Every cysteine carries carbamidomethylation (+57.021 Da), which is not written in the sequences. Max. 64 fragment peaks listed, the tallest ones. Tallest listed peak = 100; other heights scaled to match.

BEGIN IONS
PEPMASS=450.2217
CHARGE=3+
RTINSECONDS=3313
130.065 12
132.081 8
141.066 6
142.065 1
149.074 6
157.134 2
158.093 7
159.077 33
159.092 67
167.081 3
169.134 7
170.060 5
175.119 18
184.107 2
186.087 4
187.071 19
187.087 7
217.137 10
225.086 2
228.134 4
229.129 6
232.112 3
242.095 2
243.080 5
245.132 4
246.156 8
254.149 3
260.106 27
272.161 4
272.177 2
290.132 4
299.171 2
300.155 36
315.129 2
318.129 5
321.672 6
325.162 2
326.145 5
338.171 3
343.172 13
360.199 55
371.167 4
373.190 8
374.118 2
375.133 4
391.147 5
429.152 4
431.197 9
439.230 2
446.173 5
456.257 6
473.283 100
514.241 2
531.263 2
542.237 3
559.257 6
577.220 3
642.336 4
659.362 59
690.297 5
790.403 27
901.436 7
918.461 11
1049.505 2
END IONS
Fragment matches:
| m/z | ion |
|---|---|
| 175.119 | y1 +R |
| 246.156 | y2 +A |
| 360.199 | y3 +N |
| 473.283 | y4 +L |
| 659.362 | y5 +W |
| 790.403 | y6 +M |
| 918.461 | y7 +Q |
| 1049.505 | y8 +M |
| 187.071 | b2 +DA |
| 300.155 | b3 +I |
| 431.197 | b4 +M |
| 559.257 | b5 +Q |
| 690.297 | b6 +M |
| 158.093 | y1-NH3 |
| 229.129 | y2-NH3 |
| 343.172 | y3-NH3 |
| 456.257 | y4-NH3 |
| 642.336 | y5-NH3 |
| 321.672 | y5-NH3(2+) |
| 901.436 | y7-NH3 |
| 159.077 | a2 |
| 272.161 | a3 |
| 531.263 | a5 |
| 186.087 | int. NA |
| 217.137 | int. IM-CO |
| 228.134 | int. LN |
| 232.112 | int. MQ-CO |
| 245.132 | int. IM |
| 260.106 | int. MQ |
| 290.132 | int. MW-CO |
| 299.171 | int. LNA |
| 318.129 | int. MW |
| 373.190 | int. IMQ |
| 391.147 | int. MQM |
| 159.092 | immonium W |
Hits:
1) DAIMQMWLNAR - 99%
Mods: none
Precursor error: +0.4 ppm
Share of listed intensity explained: 84%
Protein match: Plasmalemma vesicle-associated protein (PLVAP, Q9BX97)
Organism: Homo sapiens
Order not fixed by the main ion series: D1-A2

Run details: Species: Homo sapiens. Enzyme used for proteolysis: trypsin. MS/MS fragmentation: HCD.